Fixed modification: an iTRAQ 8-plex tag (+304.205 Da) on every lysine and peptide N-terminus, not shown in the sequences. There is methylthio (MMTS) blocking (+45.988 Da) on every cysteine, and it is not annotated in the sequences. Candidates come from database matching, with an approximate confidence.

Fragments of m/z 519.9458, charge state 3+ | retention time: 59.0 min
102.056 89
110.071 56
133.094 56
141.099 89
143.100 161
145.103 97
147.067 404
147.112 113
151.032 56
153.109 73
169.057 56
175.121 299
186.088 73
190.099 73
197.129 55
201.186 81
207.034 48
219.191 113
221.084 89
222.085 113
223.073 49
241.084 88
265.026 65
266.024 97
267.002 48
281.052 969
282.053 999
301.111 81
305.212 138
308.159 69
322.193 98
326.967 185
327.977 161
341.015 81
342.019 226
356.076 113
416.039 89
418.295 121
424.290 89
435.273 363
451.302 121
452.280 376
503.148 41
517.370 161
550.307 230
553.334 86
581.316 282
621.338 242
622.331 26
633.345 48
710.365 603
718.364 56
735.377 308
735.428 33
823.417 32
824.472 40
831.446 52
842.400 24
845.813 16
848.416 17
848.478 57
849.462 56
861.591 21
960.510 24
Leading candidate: FEELNADLFR
Confidence: 0.99
Modified residues: only the fixed ones; Molecular formula: C64[13C]7H108N17[15N]O21; Explained intensity: 36%; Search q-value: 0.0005; Order taken from the database: none
Annotation:
175.121: y1
322.193: y2
435.273: y3
550.307: y4
621.338: y5
735.377: y6
848.478: y7
452.280: b1
581.316: b2
710.365: b3
718.364: y6-NH3
831.446: y7-NH3
424.290: a1
553.334: a2
102.056: E immonium
305.212: tag ion

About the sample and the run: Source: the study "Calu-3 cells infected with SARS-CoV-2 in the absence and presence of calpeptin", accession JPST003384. The sample was taken from Homo sapiens. Experimental condition: strain: Calu-3; material: cells. Digest: trypsin. Note that the instrument was TripleTOF 5600.